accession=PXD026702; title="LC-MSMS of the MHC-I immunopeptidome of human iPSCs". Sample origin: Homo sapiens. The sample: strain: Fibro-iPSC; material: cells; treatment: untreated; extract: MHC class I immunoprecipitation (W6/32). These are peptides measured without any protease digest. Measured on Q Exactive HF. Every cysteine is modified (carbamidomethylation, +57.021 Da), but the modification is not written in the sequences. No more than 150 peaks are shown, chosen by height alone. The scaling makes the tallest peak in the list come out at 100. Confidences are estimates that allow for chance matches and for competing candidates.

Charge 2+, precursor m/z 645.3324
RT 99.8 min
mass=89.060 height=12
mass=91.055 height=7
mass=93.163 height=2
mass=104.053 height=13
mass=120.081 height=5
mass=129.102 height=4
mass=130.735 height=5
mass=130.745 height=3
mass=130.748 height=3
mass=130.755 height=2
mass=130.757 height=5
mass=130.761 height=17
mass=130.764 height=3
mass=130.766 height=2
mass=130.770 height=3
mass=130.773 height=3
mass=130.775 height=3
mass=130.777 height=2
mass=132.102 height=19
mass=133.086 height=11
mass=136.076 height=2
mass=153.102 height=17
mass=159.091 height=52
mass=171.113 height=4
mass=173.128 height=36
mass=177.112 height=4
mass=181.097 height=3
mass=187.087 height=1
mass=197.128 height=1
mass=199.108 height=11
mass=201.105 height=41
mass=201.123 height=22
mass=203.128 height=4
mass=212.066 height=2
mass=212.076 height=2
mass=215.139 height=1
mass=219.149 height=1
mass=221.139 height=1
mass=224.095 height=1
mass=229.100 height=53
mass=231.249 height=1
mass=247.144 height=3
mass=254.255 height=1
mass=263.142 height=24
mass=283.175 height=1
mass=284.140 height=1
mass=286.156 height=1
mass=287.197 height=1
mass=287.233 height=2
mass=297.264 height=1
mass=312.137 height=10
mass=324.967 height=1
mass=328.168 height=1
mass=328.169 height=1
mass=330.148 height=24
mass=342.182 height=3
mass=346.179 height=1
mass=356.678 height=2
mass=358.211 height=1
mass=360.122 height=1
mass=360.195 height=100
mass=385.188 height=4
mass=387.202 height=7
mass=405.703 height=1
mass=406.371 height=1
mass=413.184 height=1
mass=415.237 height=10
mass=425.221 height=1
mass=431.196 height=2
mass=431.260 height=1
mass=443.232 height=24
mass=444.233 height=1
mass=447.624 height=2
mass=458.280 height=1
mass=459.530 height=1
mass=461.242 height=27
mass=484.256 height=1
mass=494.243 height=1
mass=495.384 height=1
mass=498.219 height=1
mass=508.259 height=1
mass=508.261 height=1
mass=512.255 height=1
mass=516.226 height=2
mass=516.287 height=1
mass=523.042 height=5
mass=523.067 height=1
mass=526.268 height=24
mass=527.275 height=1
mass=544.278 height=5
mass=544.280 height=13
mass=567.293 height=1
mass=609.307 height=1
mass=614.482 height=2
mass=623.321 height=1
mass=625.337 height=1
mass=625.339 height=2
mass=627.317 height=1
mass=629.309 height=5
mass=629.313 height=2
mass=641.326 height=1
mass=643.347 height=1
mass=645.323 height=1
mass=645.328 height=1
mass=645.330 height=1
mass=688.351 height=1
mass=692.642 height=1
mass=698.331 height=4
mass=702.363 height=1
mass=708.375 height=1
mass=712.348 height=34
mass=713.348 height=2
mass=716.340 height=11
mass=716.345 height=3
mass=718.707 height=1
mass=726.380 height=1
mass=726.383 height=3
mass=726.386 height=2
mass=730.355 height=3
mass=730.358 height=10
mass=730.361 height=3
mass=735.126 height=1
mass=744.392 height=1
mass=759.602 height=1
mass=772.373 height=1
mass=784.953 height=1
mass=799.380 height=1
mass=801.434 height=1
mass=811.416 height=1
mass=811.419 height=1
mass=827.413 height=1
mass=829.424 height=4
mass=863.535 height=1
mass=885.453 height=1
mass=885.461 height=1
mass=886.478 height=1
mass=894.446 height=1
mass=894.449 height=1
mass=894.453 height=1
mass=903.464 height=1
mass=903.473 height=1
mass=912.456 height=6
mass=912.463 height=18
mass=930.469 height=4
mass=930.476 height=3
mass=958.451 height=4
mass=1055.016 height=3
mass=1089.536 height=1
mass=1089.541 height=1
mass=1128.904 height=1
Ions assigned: [(132.102, "y1"), (263.142, "y2"), (360.195, "y3"), (461.242, "y4"), (903.464, "y8"), (1089.536, "y9"), (201.123, "b2"), (387.202, "b3"), (484.256, "b4"), (716.345, "b6"), (829.424, "b7"), (930.476, "b8"), (342.182, "y3-H2O"), (443.232, "y4-H2O"), (885.453, "y8-H2O"), (567.293, "b5-H2O"), (698.331, "b6-H2O"), (811.416, "b7-H2O"), (912.463, "b8-H2O"), (173.128, "a2"), (688.351, "a6"), (801.434, "a7"), (645.330, "precursor^2"), (171.113, "internal PT-CO"), (181.097, "internal PT-H2O"), (197.128, "internal IT-H2O"), (199.108, "internal PT"), (201.105, "internal PM-CO"), (215.139, "internal IT"), (229.100, "internal PM"), (284.140, "internal WP"), (286.156, "internal VW"), (312.137, "internal PTM-H2O"), (328.168, "internal TMI-H2O"), (330.148, "internal PTM"), (346.179, "internal TMI"), (385.188, "internal WPT"), (516.226, "internal WPTM"), (544.278, "internal PTMIT"), (104.053, "M immonium"), (159.091, "W immonium"), (444.233, "y4-H2O isotope")]
Suggested sequence: TVWPTMITPML
Match probability: 90%
Also possible: none found
Modified residues: none | Formula: C60H96N12O15S2 | Calculated monoisotopic mass: 1288.6560 Da | Intensity explained: 61% | Backbone bonds with an ion: 8 of 10 | From protein: ATP synthase F(0) complex subunit 8 (MT-ATP8, P03928) | Position in protein: 7-17 | Protein's organism: Homo sapiens